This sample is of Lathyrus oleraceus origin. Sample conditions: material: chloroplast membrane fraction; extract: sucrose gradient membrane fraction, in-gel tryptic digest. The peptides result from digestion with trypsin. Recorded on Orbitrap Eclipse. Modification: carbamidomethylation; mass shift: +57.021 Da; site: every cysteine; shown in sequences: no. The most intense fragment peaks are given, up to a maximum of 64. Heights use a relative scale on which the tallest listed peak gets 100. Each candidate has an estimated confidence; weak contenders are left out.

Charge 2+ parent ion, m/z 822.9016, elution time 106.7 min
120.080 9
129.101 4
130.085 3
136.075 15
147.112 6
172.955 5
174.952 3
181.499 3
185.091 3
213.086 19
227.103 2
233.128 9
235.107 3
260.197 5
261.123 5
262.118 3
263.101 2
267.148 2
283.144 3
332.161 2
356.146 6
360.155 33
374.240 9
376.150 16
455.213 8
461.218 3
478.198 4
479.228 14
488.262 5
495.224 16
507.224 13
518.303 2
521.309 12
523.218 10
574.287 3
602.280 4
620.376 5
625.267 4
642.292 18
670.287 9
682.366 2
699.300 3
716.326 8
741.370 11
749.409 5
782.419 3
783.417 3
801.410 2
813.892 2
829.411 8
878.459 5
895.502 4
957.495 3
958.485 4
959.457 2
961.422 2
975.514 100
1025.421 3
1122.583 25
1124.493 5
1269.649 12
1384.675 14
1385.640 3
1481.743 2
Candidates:
#1 YPDFFPEEVFNIK - 99%
Mods: none
Molecular formula: C81H109N15O22
Calculated mass: 1643.7872 Da
Matched intensity: 84%
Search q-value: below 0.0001
Matched peaks: 147.112 (y1), 260.197 (y2), 374.240 (y3), 521.309 (y4), 620.376 (y5), 878.459 (y7), 975.514 (y8), 488.262 (y8 2+), 1122.583 (y9), 1269.649 (y10), 1384.675 (y11), 1481.743 (y12), 741.370 (y12 2+), 261.123 (b2), 376.150 (b3), 523.218 (b4), 670.287 (b5), 1025.421 (b8), 1124.493 (b9), 129.101 (y1-H2O), 130.085 (y1-NH3), 957.495 (y8-H2O), 958.485 (y8-NH3), 233.128 (a2), 495.224 (a4), 642.292 (a5), 813.892 (precursor-H2O 2+), 185.091 (internal PD-CO), 213.086 (internal PD), 227.103 (internal PE), 235.107 (internal DF-CO), 262.118 (internal FN), 263.101 (internal DF), 356.146 (internal PEE), 360.155 (internal PDF), 455.213 (internal PEEV), 507.224 (internal PDFF), 602.280 (internal PEEVF), 716.326 (internal PEEVFN), 120.080 (Imm-F), 136.075 (Imm-Y)